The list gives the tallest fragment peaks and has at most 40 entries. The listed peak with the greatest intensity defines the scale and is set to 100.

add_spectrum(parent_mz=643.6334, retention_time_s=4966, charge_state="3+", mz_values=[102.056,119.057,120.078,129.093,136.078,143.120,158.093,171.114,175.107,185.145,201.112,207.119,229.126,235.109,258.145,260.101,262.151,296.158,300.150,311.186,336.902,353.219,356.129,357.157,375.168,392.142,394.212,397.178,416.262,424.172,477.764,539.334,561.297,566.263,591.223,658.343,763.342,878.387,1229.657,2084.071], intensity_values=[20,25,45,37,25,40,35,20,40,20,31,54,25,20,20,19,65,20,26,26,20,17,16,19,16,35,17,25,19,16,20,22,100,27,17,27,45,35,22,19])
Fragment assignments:
262.151 → y(2)+
561.297 → y(5)+
878.387 → y(8)+
235.109 → b(2)+
158.093 → y(1)-NH3+
392.142 → int(FED)
102.056 → immonium E
120.078 → immonium F
Plausible peptides:
* SFFEDIAAGLDSDGIESR [toss-up]
Precursor neutral mass: 1927.878 Da

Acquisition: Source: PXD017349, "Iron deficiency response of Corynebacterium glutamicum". The specimen is from Corynebacterium glutamicum ATCC 13032. Conditions of this sample: strain: ATCC 13032; genotype: wild type; material: cells; medium: glucose minimal medium; time: late exponential phase; treatment: regular iron; dose: 36 µM iron. Enzyme: trypsin. Instrument | TripleTOF 6600.